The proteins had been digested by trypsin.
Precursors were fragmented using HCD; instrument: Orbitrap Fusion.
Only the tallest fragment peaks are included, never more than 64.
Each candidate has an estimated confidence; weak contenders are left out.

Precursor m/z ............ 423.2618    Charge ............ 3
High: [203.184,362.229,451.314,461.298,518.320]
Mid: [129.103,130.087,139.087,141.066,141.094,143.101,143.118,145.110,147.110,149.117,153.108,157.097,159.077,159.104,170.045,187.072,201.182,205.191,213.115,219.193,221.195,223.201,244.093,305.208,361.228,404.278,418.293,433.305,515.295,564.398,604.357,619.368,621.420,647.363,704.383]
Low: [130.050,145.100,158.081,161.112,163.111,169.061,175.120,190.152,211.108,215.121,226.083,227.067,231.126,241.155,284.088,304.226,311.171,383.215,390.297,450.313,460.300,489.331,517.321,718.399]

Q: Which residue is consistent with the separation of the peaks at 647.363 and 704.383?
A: The gap is 57.020, which matches glycine (G), residue mass 57.021.

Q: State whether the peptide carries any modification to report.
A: Yes, this peptide has an iTRAQ 8-plex tag on the N-terminus and an iTRAQ 8-plex tag on K7.

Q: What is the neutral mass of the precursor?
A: 1266.764 Da, obtained as 3 × (m/z − 1.00728).

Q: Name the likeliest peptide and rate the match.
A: (itraq8)-GVGEGLK(itraq8)
Confidence: 99%

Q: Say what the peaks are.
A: y1 at 451.314 | y2 at 564.398 | y3 at 621.420 | b1 at 362.229 | b2 at 461.298 | b3 at 518.320 | b4 at 647.363 | b5 at 704.383 | a2 at 433.305 | a4 at 619.368 | int. VG-28 at 129.103 | int. VG at 157.097 | int. GE-28 at 159.077 | int. GE-18 at 169.061 | int. GE at 187.072 | int. GEG-18 at 226.083 | int. GEG at 244.093 | intact tag at 305.208

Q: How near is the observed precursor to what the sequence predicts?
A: The m/z calculates to 423.2658, so the error is -9.6 ppm.